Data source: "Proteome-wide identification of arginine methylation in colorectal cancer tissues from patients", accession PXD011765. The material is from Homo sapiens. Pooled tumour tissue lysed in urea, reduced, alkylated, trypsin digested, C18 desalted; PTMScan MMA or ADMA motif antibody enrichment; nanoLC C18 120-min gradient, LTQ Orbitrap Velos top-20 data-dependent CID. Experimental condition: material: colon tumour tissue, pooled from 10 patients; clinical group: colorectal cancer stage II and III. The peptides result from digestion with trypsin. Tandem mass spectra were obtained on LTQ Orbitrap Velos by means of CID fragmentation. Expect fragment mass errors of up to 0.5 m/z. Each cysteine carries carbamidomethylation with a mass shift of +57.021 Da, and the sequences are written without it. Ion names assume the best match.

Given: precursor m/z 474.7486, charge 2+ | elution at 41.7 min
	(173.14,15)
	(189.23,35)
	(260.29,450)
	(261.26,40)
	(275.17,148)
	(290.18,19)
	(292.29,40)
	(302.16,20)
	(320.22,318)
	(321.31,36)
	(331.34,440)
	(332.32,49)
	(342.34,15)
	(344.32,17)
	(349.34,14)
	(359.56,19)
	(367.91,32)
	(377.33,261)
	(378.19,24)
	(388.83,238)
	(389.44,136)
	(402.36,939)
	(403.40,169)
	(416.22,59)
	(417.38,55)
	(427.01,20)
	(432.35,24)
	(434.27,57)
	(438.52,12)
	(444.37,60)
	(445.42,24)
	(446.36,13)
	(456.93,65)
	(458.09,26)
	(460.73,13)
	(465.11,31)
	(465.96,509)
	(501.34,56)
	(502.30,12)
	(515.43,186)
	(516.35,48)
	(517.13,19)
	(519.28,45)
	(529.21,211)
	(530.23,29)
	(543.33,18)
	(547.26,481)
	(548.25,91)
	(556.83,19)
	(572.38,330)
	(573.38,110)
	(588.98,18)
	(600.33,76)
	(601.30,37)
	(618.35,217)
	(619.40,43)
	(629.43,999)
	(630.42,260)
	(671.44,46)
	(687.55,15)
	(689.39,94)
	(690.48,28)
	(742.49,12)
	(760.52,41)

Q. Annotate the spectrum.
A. [(189.23, "y1 +R(me)"), (260.29, "y2 +A"), (331.34, "y3 +A"), (402.36, "y4 +A"), (515.43, "y5 +L"), (572.38, "y6 +G"), (629.43, "y7 +G"), (388.83, "y8++ +F"), (320.22, "b3 +DGF"), (377.33, "b4 +G"), (434.27, "b5 +G"), (547.26, "b6 +L"), (618.35, "b7 +A"), (689.39, "b8 +A"), (760.52, "b9 +A"), (416.22, "b5-H2O"), (600.33, "b7-H2O"), (671.44, "b8-H2O"), (292.29, "a3"), (465.96, "precursor-H2O++"), (378.19, "b4 13C"), (403.40, "y4 13C"), (516.35, "y5 13C"), (548.25, "b6 13C"), (573.38, "y6 13C"), (601.30, "b7-H2O 13C"), (619.40, "b7 13C"), (630.42, "y7 13C"), (690.48, "b8 13C")]

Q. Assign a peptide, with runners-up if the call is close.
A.
- DGFGGLAAAR(me) | almost certain, 99%